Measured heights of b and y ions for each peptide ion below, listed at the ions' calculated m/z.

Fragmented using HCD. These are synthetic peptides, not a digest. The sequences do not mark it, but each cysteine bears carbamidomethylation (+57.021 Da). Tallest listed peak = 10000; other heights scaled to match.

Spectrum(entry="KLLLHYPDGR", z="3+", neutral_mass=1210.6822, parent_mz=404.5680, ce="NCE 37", peak_list=[(175.119, 1062, "y1+"), (222.614, 887, "y4++"), (232.140, 10000, "y2+"), (242.186, 149, "b2+"), (303.210, 138, "b5++"), (304.145, 31, "y5++"), (347.167, 1373, "y3+"), (355.270, 261, "b3+"), (372.675, 844, "y6++"), (429.217, 86, "y7++"), (444.220, 5752, "y4+"), (468.354, 822, "b4+"), (485.759, 51, "y8++"), (542.301, 41, "y9++"), (605.413, 850, "b5+"), (607.283, 2717, "y5+"), (744.342, 1055, "y6+"), (857.426, 462, "y7+"), (970.510, 49, "y8+")])

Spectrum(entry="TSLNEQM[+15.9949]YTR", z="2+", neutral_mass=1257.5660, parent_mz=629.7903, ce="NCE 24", peak_list=[(175.119, 1780, "y1+"), (189.087, 3806, "b2+"), (276.167, 2108, "y2+"), (302.171, 877, "b3+"), (357.666, 127, "y5++"), (416.214, 1616, "b4+"), (422.187, 237, "y6++"), (439.230, 2349, "y3+"), (479.208, 1940, "y7++"), (535.750, 8496, "y8++"), (545.257, 1349, "b5+"), (579.266, 1730, "y9++"), (586.265, 3340, "y4+"), (673.315, 315, "b6+"), (714.324, 5801, "y5+"), (820.351, 262, "b7+"), (843.367, 5469, "y6+"), (957.409, 10000, "y7+"), (983.414, 176, "b8+"), (1070.494, 2693, "y8+"), (1084.462, 202, "b9+"), (1157.526, 328, "y9+")])

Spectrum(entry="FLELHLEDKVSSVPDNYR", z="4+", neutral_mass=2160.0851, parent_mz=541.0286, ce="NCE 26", peak_list=[(175.119, 235, "y1+"), (261.160, 1465, "b2+"), (332.656, 8926, "y5++"), (338.182, 180, "y2+"), (382.190, 98, "y6++"), (390.202, 302, "b3+"), (452.225, 1007, "y3+"), (470.228, 58, "y12+++"), (499.253, 64, "b8++"), (499.936, 293, "b13+++"), (503.286, 201, "b4+"), (532.287, 350, "b14+++"), (553.609, 527, "y14+++"), (563.301, 184, "b9++"), (567.252, 1519, "y4+"), (582.804, 82, "y10++"), (591.304, 368, "y15+++"), (612.835, 400, "b10++"), (634.318, 3391, "y16+++"), (640.345, 439, "b5+"), (656.351, 341, "b11++"), (664.305, 10000, "y5+"), (672.013, 2537, "y17+++"), (699.867, 828, "b12++"), (704.839, 202, "y12++"), (749.401, 658, "b13++"), (753.429, 166, "b6+"), (761.381, 494, "y13++"), (763.373, 228, "y6+"), (829.910, 238, "y14++"), (850.405, 347, "y7+"), (882.472, 193, "b7+"), (937.437, 497, "y8+"), (997.499, 306, "b8+"), (1125.594, 94, "b9+"), (1224.662, 68, "b10+")])

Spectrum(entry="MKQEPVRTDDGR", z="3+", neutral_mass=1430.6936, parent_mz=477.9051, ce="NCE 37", peak_list=[(175.119, 5425, "y1+"), (232.140, 10000, "y2+"), (347.167, 2649, "y3+"), (458.236, 5376, "y8++"), (522.757, 1542, "y9++"), (586.786, 7490, "y10++"), (650.834, 1801, "y11++")])

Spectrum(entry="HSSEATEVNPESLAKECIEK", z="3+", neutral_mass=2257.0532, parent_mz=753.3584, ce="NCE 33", peak_list=[(147.113, 2263, "y1+"), (225.098, 5522, "b2+"), (276.155, 1819, "y2+"), (312.130, 267, "b3+"), (371.654, 325, "b7++"), (389.239, 562, "y3+"), (421.188, 841, "b8++"), (439.226, 361, "y7++"), (441.173, 1445, "b4+"), (478.209, 209, "b9++"), (512.210, 2520, "b5+"), (539.284, 1580, "y9++"), (549.270, 1909, "y4+"), (613.258, 1953, "b6+"), (652.332, 7227, "y11++"), (678.313, 3110, "y5+"), (709.353, 1561, "y12++"), (742.300, 10000, "b7+"), (758.887, 644, "y13++"), (806.408, 3408, "y6+"), (841.369, 5620, "b8+"), (855.402, 252, "b16++"), (873.933, 270, "y15++"), (877.445, 4954, "y7+"), (935.418, 294, "b17++"), (955.412, 8052, "b9+"), (973.972, 272, "y17++"), (990.529, 2000, "y8+"), (1017.488, 760, "y18++"), (1061.004, 834, "y19++"), (1077.561, 5186, "y9+"), (1181.507, 271, "b11+"), (1206.604, 1037, "y10+"), (1303.656, 5410, "y11+"), (1417.699, 1350, "y12+")])

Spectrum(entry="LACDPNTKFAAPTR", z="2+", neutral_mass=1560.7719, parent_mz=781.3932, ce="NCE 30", peak_list=[(175.119, 716, "y1+"), (185.128, 1300, "b2+"), (276.167, 100, "y2+"), (345.159, 1097, "b3+"), (373.219, 2913, "y3+"), (444.257, 1783, "y4+"), (446.256, 100, "y8++"), (460.186, 1918, "b4+"), (503.277, 362, "y9++"), (515.294, 2056, "y5+"), (551.804, 10000, "y10++"), (557.239, 148, "b5+"), (609.317, 1277, "y11++"), (662.362, 3945, "y6+"), (671.282, 227, "b6+"), (689.333, 4719, "y12++"), (724.851, 3171, "y13++"), (790.457, 1696, "y7+"), (891.505, 1306, "y8+"), (900.424, 222, "b8+"), (1005.548, 811, "y9+"), (1047.493, 261, "b9+"), (1102.600, 7388, "y10+"), (1118.530, 342, "b10+"), (1189.567, 591, "b11+"), (1217.627, 1689, "y11+"), (1377.658, 717, "y12+"), (1387.667, 57, "b13+"), (1448.695, 86, "y13+")])